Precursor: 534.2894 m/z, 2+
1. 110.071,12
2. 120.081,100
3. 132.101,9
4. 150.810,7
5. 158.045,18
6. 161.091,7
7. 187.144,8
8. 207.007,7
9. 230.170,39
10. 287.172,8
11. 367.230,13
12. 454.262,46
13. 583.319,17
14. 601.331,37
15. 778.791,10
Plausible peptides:
1. [TMT6plex]-HSFFSTI, probability 95%
Modifications: a TMT 6/10/11-plex tag on the N-terminus
Calculated mass: 1066.5650 Da
Precursor error: -0.7 ppm
Explained intensity: 81%
Bonds covered: 4 of 6
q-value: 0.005
From protein: Ribosomal protein S6 kinase alpha-3 (RPS6KA3, P51812)
Protein positions: 324-330
Protein's organism: Homo sapiens
Termini: one end was not made by the enzyme
Fragment ions:
1. 110.071,12 = immonium H
2. 120.081,100 = immonium F
3. 132.101,9 = y1
4. 150.810,7 = ?
5. 158.045,18 = ?
6. 161.091,7 = ?
7. 187.144,8 = ?
8. 207.007,7 = ?
9. 230.170,39 = cleaved tag
10. 287.172,8 = ?
11. 367.230,13 = b1
12. 454.262,46 = b2
13. 583.319,17 = b3-H2O
14. 601.331,37 = b3
15. 778.791,10 = ?

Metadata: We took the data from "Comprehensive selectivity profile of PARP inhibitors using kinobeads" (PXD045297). The sample was taken from Homo sapiens. Digestion: trypsin.